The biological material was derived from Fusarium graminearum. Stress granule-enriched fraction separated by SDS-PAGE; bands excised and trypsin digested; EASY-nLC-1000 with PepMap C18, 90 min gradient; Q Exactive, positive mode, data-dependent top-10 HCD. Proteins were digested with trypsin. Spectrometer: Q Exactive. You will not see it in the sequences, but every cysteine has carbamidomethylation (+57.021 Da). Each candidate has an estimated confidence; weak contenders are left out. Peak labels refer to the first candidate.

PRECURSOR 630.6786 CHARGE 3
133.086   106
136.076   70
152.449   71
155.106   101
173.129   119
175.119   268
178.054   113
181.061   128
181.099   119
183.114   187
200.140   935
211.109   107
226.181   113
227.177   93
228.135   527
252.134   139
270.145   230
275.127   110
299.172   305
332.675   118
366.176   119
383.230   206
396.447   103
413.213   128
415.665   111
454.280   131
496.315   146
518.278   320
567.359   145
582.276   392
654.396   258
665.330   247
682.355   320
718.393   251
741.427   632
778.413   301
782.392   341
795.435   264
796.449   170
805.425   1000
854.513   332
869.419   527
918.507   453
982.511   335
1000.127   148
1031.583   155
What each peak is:
m/z 175.119: y1
m/z 200.140: a2
m/z 211.109: b2-NH3
m/z 227.177: internal LL
m/z 228.135: b2
m/z 252.134: internal PTA-H2O
m/z 270.145: internal PTA
m/z 299.172: b3
m/z 383.230: internal PTAL
m/z 413.213: b4
m/z 496.315: internal PTALL
m/z 518.278: y4-CH4SO
m/z 582.276: y4
m/z 665.330: b7-NH3
m/z 682.355: b7
m/z 718.393: y6-CH4SO
m/z 778.413: b8-NH3
m/z 782.392: y6
m/z 795.435: b8
m/z 805.425: y7-CH4SO
m/z 869.419: y7
m/z 918.507: y8-CH4SO
m/z 982.511: y8
Candidates, best first: {"NLANPTALLLSSIM[+15.9949]M[+15.9949]LR": "near certain"}
Modified residues: oxidation on M14 and oxidation on M15 | Elemental formula: C81H144N22O25S2 | Calculated monoisotopic mass: 1889.0114 Da | Backbone bonds with an ion: 10 of 16 | From protein: Isocitrate dehydrogenase [NAD] subunit 2, mitochondrial (FUG_LOCUS187906, A0A2H3FRB4) | Location: 319-335 | Organism: Gibberella zeae | Neutral mass: 1889.014 Da | Stretches of unproven order: N1-L2, P5-A7, S12-I13, M14-L16